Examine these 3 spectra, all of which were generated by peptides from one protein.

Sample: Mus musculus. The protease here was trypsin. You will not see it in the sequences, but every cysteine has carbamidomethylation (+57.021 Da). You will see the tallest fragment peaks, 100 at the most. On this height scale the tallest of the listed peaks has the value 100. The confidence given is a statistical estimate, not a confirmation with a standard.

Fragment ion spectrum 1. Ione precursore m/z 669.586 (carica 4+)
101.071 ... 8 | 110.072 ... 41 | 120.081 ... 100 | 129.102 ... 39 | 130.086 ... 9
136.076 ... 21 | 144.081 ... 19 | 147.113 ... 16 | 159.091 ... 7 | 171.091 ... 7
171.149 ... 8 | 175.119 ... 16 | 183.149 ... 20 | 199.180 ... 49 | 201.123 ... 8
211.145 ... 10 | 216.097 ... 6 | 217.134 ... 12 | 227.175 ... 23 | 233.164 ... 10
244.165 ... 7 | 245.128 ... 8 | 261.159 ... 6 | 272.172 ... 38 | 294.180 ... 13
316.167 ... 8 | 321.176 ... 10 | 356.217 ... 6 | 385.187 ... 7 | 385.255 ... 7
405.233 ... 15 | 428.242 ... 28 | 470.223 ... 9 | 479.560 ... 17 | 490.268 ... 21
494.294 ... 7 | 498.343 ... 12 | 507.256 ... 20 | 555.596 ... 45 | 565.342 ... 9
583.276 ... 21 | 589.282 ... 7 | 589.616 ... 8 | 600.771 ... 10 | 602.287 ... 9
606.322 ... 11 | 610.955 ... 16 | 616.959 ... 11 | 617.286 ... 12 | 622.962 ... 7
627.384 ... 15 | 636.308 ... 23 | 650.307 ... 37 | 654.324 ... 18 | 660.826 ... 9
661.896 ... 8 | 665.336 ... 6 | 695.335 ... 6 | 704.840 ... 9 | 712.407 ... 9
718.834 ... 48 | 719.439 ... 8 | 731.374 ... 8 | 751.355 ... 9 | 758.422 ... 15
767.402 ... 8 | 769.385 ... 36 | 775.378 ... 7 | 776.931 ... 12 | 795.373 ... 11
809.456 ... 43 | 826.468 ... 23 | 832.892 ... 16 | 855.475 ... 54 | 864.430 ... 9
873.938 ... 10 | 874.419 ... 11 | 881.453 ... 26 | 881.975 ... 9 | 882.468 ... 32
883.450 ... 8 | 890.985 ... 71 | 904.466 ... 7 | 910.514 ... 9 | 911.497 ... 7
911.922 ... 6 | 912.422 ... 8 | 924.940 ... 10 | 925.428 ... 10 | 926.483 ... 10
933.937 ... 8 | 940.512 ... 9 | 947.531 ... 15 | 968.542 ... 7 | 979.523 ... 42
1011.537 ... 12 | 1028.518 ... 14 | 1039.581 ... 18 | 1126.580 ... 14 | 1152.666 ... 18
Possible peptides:
1. RWCERPEWVHLDTTPFASLFK | 99%
Ions assigned:
imm F: 120.081
b10++: 718.834
b12+++: 555.596
y7: 809.456
imm H: 110.072
y1-H2O: 129.102
b9++: 650.307
b10+++: 479.560
y1: 147.113
b12++: 832.892
y7++: 405.233
y10: 1126.580
y2: 294.180
y9: 1011.537
b13-H2O++: 874.419
b14-NH3++: 925.428
b8++: 600.771
b14-H2O++: 924.940
y8: 910.514
y6: 712.407
y1-NH3: 130.086
y5: 565.342
b14++: 933.937
b13+++ 13C: 589.616
PFA internal: 316.167
imm W: 159.091
b14+++: 622.962
b13+++: 589.282
y4: 494.294
b11++: 775.378
parent-NH3++++: 665.336

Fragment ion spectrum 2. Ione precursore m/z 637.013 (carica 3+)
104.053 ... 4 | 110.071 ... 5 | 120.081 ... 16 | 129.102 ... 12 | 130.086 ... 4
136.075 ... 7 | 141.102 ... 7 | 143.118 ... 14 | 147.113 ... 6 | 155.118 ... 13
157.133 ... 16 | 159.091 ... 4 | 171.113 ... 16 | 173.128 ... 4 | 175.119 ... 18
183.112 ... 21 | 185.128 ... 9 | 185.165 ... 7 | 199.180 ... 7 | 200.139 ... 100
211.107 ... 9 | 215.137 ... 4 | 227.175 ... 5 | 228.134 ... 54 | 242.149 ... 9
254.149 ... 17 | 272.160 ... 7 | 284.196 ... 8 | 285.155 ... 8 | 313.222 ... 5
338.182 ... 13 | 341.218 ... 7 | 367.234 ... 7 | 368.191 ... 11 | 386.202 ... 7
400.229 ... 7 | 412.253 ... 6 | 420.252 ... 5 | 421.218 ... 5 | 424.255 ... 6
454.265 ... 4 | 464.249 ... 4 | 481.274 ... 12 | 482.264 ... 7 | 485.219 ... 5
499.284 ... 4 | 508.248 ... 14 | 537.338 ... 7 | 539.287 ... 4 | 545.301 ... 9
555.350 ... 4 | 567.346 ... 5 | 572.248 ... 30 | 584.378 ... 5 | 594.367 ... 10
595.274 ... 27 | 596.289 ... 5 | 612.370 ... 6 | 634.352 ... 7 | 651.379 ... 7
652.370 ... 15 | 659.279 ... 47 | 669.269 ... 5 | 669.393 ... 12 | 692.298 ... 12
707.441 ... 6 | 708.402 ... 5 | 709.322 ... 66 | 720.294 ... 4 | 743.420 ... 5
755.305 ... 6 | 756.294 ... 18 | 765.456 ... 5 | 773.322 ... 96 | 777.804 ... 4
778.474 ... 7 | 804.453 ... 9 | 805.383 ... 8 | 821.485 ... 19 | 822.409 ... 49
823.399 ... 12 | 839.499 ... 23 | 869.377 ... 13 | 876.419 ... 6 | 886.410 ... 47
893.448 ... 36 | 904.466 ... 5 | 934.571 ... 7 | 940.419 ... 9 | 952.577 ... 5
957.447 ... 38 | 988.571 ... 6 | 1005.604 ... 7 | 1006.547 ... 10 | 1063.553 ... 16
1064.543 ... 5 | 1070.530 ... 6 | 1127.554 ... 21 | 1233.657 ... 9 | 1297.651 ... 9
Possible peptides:
1. NLGTLLGLGLALNSSM(ox)YR | 99%
Ions assigned:
a2: 200.139
y6: 773.322
y6-CH4SO: 709.322
b2: 228.134
y7-CH4SO: 822.409
y7: 886.410
y5: 659.279
y8: 957.447
y8-CH4SO: 893.448
y4: 572.248
b9: 839.499
y10: 1127.554
b9-H2O: 821.485
y1: 175.119
y6-NH3: 756.294
LGT-H2O internal: 254.149
y10-CH4SO: 1063.553
LA-CO internal: 157.133
LG internal: 171.113
b7-NH3: 652.370
LG-CO internal: 143.118
y4-CH4SO: 508.248
y2: 338.182
y7-NH3: 869.377
b7: 669.393
b5-H2O: 481.274
b4-H2O: 368.191
b6-H2O: 594.367
y12: 1297.651
y8-NH3: 940.419
y12-CH4SO: 1233.657
GLA internal: 242.149
b2-NH3: 211.107
LA internal: 185.128
b3: 285.155
LLG internal: 284.196
LGLG internal: 341.218
b4: 386.202
imm Y: 136.075
LL-CO internal: 199.180
LGT internal: 272.160
b7-H2O: 651.379
b11-H2O: 1005.604
b5-NH3: 482.264
b10-H2O: 934.571
y6-H2O: 755.305
b6: 612.370
y9: 1070.530
LALN internal: 412.253
y3: 485.219
b10: 952.577
LL internal: 227.175
b8-NH3: 765.456
a6: 584.378
y3-CH4SO: 421.218
imm M: 104.053
b5: 499.284
TL internal: 215.137

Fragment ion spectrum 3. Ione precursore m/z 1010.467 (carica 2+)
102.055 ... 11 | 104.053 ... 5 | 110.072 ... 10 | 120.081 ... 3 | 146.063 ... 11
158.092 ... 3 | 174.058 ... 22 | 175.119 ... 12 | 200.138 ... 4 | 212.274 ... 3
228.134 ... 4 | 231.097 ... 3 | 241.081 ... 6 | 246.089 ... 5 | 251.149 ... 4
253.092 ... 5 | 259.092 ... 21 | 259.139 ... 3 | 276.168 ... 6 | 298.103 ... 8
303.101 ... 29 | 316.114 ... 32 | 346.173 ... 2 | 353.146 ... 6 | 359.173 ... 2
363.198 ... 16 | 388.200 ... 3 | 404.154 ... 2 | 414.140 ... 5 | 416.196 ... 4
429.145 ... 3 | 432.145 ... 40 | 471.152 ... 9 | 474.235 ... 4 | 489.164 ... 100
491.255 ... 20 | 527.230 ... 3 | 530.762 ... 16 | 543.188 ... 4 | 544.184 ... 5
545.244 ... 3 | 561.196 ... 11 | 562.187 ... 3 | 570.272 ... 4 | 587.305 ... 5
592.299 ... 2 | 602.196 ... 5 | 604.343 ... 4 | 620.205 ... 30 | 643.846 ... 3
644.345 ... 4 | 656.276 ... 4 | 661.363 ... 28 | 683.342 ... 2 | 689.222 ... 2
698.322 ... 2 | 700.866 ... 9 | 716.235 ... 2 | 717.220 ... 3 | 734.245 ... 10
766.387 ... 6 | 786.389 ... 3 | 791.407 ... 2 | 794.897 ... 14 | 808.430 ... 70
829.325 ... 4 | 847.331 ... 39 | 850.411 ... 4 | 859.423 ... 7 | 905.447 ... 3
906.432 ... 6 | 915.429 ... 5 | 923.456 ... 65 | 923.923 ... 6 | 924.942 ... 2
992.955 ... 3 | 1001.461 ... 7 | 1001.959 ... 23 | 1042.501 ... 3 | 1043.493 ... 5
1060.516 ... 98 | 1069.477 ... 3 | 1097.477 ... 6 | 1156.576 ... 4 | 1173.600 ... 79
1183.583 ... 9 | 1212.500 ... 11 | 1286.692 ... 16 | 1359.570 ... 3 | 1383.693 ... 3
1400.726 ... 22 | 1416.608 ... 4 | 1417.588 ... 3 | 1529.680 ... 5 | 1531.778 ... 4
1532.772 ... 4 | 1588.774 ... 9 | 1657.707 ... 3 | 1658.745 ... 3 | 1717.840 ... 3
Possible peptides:
1. (ac)-MEEGMNILHDFGIQSTR | 99%
Ions assigned:
b4: 489.164
y9: 1060.516
y10: 1173.600
y7: 808.430
y8: 923.456
b3: 432.145
b7: 847.331
EEG internal: 316.114
b5: 620.205
b2: 303.101
y6: 661.363
parent-NH3++: 1001.959
y12: 1400.726
b1: 174.058
EE internal: 259.092
y4: 491.255
y3: 363.198
y11: 1286.692
y9++: 530.762
y14++: 794.897
y1: 175.119
b10: 1212.500
a1: 146.063
imm E: 102.055
b6: 734.245
imm H: 110.072
y12++: 700.866
y14: 1588.774
b4-H2O: 471.152
EEG-H2O internal: 298.103
parent-H2O++: 1001.461
y15++: 859.423
y13++: 766.387
y8-NH3: 906.432
y2: 276.168
b9: 1097.477
EE-H2O internal: 241.081
y10++: 587.305
y16-NH3++: 915.429
b5-H2O: 602.196
imm M: 104.053
MN internal: 246.089
y9-NH3: 1043.493
HD internal: 253.092
b13: 1529.680
NI internal: 228.134
y10-NH3: 1156.576
y11++ 13C: 644.345
y5: 604.343
y13 13C: 1532.772
y15-H2O++: 850.411
NI-CO internal: 200.138
b7-H2O: 829.325
y4-NH3: 474.235
LH internal: 251.149
GMNI internal: 416.196
y13: 1531.778
y12-NH3: 1383.693
b11: 1359.570
y9-H2O: 1042.501
imm F: 120.081
y2-NH3: 259.139
y14-NH3++: 786.389
y1-NH3: 158.092
EE-CO internal: 231.097
b6-NH3: 717.220
y11++: 643.846
a9: 1069.477
y15: 1717.840
y8-H2O: 905.447
b6-H2O: 716.235
y7-NH3: 791.407
y3-NH3: 346.173
MNI internal: 359.173

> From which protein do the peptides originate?
Glucose-6-phosphatase catalytic subunit 1 (G6pc1, P35576).

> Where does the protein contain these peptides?
MEEGMNILHDFGIQSTR (1-17), RWCERPEWVHLDTTPFASLFK (243-263), NLGTLLGLGLALNSSMYR (264-281).

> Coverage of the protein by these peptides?
Covered: 56 of 357 residues = 16%.